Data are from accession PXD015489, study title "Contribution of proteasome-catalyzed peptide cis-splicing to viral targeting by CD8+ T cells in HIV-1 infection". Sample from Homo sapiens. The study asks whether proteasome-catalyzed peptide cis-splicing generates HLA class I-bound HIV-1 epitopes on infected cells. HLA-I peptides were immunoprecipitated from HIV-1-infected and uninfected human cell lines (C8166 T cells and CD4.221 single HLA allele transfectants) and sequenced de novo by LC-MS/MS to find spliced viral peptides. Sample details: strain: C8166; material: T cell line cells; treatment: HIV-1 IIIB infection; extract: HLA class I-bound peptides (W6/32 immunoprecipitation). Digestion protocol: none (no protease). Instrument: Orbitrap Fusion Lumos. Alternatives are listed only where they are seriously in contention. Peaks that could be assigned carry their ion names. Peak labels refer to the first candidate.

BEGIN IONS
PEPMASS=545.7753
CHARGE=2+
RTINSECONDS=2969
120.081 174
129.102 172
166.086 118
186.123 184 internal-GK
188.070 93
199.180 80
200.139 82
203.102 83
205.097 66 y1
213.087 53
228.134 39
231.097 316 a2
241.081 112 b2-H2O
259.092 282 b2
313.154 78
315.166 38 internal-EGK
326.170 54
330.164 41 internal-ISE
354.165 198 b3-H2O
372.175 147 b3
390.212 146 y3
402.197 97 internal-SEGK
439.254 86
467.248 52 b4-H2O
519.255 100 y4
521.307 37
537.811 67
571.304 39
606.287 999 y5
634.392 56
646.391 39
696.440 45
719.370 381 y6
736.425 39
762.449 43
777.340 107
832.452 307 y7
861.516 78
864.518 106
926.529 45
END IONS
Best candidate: EELISEGKW (99%)
Elemental formula: C49H75N11O17
Share of listed intensity explained: 66%
Cleavages seen: 6 of 8
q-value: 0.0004
Taxon: Homo sapiens
Precursor neutral mass: 1089.536 Da